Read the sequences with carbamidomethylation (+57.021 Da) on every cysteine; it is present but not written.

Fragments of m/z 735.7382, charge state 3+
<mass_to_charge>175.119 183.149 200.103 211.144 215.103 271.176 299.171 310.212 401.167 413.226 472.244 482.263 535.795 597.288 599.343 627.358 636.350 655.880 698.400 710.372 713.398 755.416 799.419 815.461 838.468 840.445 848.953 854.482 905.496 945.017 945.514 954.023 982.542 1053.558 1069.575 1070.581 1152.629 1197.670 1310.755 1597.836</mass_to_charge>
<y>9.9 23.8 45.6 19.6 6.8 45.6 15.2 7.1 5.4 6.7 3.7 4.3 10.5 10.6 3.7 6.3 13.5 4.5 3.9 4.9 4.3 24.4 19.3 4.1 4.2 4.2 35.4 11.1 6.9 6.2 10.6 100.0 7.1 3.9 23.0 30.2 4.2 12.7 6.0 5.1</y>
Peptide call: AAGVPIVGDDIKSQVGATITHR (confidence 99%)
Formula: C95H161N29O31; Calculated mass: 2204.1913 Da; Precursor mass error: +0.7 ppm; Share of listed intensity explained: 91%; Backbone bonds with an ion: 17 of 21; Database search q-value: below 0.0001; Protein match: 1L-myo-inositol-1-phosphate synthase (FRAAL6860, Q0RAQ7); Protein positions: 176-197
Identified fragments:
175.119,y1+ +R
413.226,y3+ +TH
627.358,y5+ +TI
698.400,y6+ +A
755.416,y7+ +G
854.482,y8+ +V
982.542,y9+ +Q
1069.575,y10+ +S
1197.670,y11+ +K
599.343,y11++
1310.755,y12+ +I
655.880,y12++
713.398,y13++ +D
1597.836,y15+ +GD
799.419,y15++
848.953,y16++ +V
905.496,y17++ +I
954.023,y18++ +P
200.103,b3+ +AAG
299.171,b4+ +V
840.445,b18++
945.017,y18-H2O++
945.514,y18-NH3++
271.176,a4+
183.149,internal PI-CO
211.144,internal PI
310.212,internal VPI
401.167,internal GDDI
472.244,internal DDIK
482.263,internal PIVGD
597.288,internal PIVGDD
1070.581,y10+ isotope

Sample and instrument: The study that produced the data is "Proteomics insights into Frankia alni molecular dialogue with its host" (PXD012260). The sample was taken from Frankia alni ACN14a. Sample conditions: strain: ACN14a. Proteins were proteolysed with trypsin. The measurements were made on Q Exactive.